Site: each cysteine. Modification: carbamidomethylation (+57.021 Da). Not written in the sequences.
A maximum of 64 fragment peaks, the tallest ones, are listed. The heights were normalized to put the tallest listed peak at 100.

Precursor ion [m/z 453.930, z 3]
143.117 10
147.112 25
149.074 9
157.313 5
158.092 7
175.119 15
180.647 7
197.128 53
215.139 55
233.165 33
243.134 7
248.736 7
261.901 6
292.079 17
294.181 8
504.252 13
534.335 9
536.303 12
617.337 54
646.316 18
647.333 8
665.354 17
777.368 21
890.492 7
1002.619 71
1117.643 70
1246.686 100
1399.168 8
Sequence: IEDNRVVFVLR, probability 98%
Modified residues: none | Elemental formula: C61H102N18O17 | Calculated mass: 1358.7670 Da | Cleavages seen: 5 of 10 | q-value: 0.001 | Protein's organism: Caenorhabditis elegans | Measured neutral mass: 1358.768 Da | Order not shown by the fragments: N4-V7, F8-L10
Assigned peaks: y1+ = 175.119; y4+ = 534.335; y8+ = 1002.619; y9+ = 1117.643; y10+ = 1246.686; b2+ = 243.134; y1-NH3+ = 158.092; a2+ = 215.139

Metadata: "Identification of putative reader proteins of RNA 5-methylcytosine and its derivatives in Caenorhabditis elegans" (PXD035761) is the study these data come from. Biological source: Caenorhabditis elegans. The sample: material: whole worm lysate, RNA bait pulldown; time: gravid adult; medium: NGM plates with E. coli HB101. The digesting enzyme was trypsin. The data come from Q Exactive. The peak lists were processed by MaxQuant, which moves fragments of known charge to their 1+ m/z.